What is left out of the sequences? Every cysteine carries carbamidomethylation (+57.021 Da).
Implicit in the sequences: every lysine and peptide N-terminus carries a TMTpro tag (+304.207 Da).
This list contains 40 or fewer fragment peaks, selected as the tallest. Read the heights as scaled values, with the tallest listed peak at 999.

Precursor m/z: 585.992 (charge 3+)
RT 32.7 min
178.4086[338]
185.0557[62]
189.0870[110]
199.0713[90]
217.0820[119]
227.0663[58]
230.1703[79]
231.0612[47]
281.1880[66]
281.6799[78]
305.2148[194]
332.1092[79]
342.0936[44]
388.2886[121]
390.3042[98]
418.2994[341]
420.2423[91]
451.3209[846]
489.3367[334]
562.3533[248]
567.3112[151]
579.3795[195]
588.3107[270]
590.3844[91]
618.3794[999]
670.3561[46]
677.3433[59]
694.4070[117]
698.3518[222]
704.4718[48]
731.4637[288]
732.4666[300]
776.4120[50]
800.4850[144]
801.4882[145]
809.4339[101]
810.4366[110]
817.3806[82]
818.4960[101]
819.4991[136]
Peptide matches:
#1 IAELSEDDQK (confidence 99%)
Formula: C63[13C]14H128N14[15N]4O27; Bonds covered: 9 of 9; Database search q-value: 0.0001; Protein match: GTP-binding protein 4 (GTPBP4, Q9BZE4); Position in protein: 296-305; Organism: Homo sapiens; Measured neutral mass: 1754.954 Da
Fragment ions: 189.09 [int(SE-CO)]; 199.07 [int(SE-H2O)]; 217.08 [int(SE)]; 231.06 [int(DD)]; 281.68 [y2-NH3++]; 305.21 [cleaved tag]; 332.11 [int(SED)]; 390.30 [a1]; 418.30 [b1]; 451.32 [y1]; 489.34 [b2]; 562.35 [y2-NH3]; 579.38 [y2]; 590.38 [a3]; 618.38 [b3]; 694.41 [y3]; 731.46 [b4]; 800.49 [b5-H2O]; 801.49 [b5-H2O isotope]; 809.43 [y4]; 818.50 [b5]

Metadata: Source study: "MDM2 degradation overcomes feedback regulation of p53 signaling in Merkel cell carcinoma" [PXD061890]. Sample origin: Homo sapiens. Protease used: trypsin. Which instrument and fragmentation? Orbitrap Fusion Lumos and HCD.